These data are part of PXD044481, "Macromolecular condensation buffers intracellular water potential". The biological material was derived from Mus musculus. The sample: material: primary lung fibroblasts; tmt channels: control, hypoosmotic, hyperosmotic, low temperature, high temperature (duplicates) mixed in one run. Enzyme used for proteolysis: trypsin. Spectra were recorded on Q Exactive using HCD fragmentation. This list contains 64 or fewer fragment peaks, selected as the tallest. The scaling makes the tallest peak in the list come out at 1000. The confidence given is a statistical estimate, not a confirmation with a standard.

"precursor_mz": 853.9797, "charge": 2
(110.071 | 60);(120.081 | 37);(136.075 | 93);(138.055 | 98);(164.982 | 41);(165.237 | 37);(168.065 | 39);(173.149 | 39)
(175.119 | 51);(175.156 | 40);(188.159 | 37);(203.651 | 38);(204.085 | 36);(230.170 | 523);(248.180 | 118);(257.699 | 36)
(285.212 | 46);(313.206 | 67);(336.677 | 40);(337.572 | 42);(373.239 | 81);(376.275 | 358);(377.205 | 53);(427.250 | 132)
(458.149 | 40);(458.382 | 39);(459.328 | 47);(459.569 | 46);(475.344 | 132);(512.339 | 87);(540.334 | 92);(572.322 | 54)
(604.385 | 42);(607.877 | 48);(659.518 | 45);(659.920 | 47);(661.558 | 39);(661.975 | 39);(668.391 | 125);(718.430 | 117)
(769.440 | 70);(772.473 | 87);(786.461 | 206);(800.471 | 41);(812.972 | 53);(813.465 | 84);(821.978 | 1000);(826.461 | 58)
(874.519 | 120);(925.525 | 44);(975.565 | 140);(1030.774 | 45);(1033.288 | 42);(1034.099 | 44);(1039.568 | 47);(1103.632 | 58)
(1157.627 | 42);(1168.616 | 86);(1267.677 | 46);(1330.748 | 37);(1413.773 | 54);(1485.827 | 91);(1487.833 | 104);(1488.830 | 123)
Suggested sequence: [+229.1629]-M[+15.9949]NLQTGVNEVK[+229.1629] - 99%
Modifications: a TMT 6/10/11-plex tag on the N-terminus, oxidation on M1 and a TMT 6/10/11-plex tag on K11 | Chemical formula: C67[13C]8H129N17[15N]2O23S | Calculated monoisotopic mass: 1705.9439 Da | Error: +0.6 ppm | From protein: Nucleotide exchange factor SIL1 (Sil1, Q9EPK6) | Residues: 93-103 | Species: Mus musculus | Order not fixed by the main ion series: N2-L3, G6-V7
Identified fragments: 376.275 -> y(1), 475.344 -> y(2), 604.385 -> y(3), 718.430 -> y(4), 874.519 -> y(6), 975.565 -> y(7), 1103.632 -> y(8), 1330.748 -> y(10), 377.205 -> b(1), 800.471 -> y(5)-NH3, 427.250 -> b(2)-CH4SO, 540.334 -> b(3)-CH4SO, 668.391 -> b(4)-CH4SO, 769.440 -> b(5)-CH4SO, 826.461 -> b(6)-CH4SO, 925.525 -> b(7)-CH4SO, 1039.568 -> b(8)-CH4SO, 1168.616 -> b(9)-CH4SO, 1267.677 -> b(10)-CH4SO, 821.978 -> precursor-CH4SO++, 230.170 -> tag ion